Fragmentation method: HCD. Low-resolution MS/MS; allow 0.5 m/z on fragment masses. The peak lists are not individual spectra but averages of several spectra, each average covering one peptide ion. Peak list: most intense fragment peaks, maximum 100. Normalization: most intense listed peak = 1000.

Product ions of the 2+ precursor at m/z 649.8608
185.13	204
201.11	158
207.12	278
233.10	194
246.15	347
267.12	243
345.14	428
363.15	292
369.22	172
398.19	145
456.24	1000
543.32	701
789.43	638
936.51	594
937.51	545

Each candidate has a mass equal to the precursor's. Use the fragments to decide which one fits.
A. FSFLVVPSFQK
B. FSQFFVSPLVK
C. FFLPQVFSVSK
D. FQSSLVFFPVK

B
Compare the matched b and y ions: 0 for A, 6 for B, 1 for C and 4 for D.

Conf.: almost certain, 99%
Fragment ions:
- y2, 246.15
- y4, 456.24
- y5, 543.32
- y7, 789.43
- y8, 936.51
- b3, 363.15
- b3-H2O, 345.14
- a2, 207.12